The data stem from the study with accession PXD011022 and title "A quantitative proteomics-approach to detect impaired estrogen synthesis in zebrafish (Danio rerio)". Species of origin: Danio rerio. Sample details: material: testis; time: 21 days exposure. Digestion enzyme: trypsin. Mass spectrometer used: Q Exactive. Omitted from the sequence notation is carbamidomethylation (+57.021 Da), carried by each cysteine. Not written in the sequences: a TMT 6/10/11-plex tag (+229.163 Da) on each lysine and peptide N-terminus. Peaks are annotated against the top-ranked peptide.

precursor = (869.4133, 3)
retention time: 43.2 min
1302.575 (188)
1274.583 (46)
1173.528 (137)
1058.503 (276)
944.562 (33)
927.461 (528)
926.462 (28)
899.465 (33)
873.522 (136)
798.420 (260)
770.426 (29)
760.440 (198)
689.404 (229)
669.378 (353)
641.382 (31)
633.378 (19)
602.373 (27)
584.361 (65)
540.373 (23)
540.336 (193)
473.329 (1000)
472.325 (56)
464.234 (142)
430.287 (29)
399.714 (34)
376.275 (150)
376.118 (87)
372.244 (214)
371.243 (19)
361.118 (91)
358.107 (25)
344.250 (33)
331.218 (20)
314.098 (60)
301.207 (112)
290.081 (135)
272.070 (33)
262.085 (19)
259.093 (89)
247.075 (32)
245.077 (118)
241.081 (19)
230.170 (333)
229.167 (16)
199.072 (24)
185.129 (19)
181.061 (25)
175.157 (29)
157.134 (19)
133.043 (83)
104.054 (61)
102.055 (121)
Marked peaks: 102.06 is E immonium, 104.05 is M immonium, 133.04 is C(cam) immonium, 157.13 is internal-AL-CO, 185.13 is internal-AL, 230.17 is tag ion, 241.08 is internal-EE-H2O, 245.08 is internal-DE, 247.08 is internal-MD, 259.09 is internal-EE, 262.09 is internal-EC-CO, 272.07 is internal-EC-H2O, 290.08 is internal-EC, 301.21 is b1, 344.25 is a2, 358.11 is internal-EMD-H2O, 361.12 is internal-CEA, 372.24 is b2, 376.12 is internal-EMD, 376.28 is y1, 473.33 is y2, 540.34 is b4, 584.36 is y3-H2O, 602.37 is y3, 641.38 is a5, 669.38 is b5, 689.40 is y4, 760.44 is y5, 770.43 is a6, 798.42 is b6, 873.52 is y6, 899.47 is a7, 927.46 is b7, 944.56 is y7, 1058.50 is b8, 1173.53 is b9, 1274.58 is a10, 1302.58 is b10
Proposed peptide: AAPAEEEMDECEAALASEPK
Estimated probability: 0.99
Other candidates: none close
Modifications: only the fixed ones; Explained intensity: 91%; Bond coverage: 16 of 19; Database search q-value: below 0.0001; Taxon: Danio rerio; Measured neutral mass: 2605.218 Da; Residues the ladder does not order: P3-A4, C11-A13